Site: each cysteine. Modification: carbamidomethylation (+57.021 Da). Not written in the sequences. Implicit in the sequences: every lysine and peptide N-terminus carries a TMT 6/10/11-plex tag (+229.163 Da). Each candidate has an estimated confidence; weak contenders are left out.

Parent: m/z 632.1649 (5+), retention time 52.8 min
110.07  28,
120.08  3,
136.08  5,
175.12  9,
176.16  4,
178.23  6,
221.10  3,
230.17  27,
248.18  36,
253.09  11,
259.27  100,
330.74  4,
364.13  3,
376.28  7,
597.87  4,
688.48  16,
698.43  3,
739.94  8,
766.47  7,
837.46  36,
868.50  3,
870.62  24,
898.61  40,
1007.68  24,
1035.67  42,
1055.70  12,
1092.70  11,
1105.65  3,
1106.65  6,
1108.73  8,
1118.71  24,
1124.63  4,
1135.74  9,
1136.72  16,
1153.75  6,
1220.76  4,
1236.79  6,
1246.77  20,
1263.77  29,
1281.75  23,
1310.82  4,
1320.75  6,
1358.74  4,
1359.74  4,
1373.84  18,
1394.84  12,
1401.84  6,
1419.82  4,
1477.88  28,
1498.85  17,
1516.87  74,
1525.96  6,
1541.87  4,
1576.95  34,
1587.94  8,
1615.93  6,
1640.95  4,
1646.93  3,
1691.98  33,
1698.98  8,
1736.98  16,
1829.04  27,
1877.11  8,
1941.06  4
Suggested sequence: TKPIHTQHDVM(+15.99)ISKPAAFLYR, very high, 99%
Share of listed intensity explained: 66%; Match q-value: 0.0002; Protein match: Gamma-D-glutamyl-L-lysine dipeptidyl-peptidase (ykfC, O35010); Residues: 102-122; Neutral mass: 3155.788 Da; Residues the ladder does not order: T1-K2, P3-I4, Q7-H8, P15-Y20
Interpreted peaks:
m/z 110.07: immonium H
m/z 120.08: immonium F
m/z 136.08: immonium Y
m/z 175.12: y1
m/z 230.17: whole tag
m/z 253.09: int HD
m/z 597.87: y8²⁺
m/z 688.48: b2
m/z 837.46: y7
m/z 870.62: a4
m/z 898.61: b4
m/z 1007.68: a5
m/z 1035.67: b5
m/z 1108.73: a6
m/z 1118.71: b6-H2O
m/z 1136.72: b6
m/z 1246.77: b7-H2O
m/z 1281.75: y9
m/z 1373.84: a8
m/z 1394.84: y10
m/z 1401.84: b8
m/z 1477.88: y11-CH4SO
m/z 1498.85: b9-H2O
m/z 1516.87: b9
m/z 1541.87: y11
m/z 1576.95: y12-CH4SO
m/z 1587.94: a10
m/z 1615.93: b10
m/z 1640.95: y12
m/z 1691.98: y13-CH4SO
m/z 1698.98: b11-CH4SO
m/z 1829.04: y14-CH4SO

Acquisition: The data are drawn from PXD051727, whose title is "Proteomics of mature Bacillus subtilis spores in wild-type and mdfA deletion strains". The sample comes from Bacillus subtilis PY79. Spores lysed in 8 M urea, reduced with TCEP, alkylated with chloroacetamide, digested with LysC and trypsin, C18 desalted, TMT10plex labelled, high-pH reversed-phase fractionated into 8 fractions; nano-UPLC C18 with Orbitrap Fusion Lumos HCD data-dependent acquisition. Sample details: strain: PY79; material: mature spores; extract: high pH reversed-phase peptide fraction; fraction: 8. The proteins underwent trypsin digestion.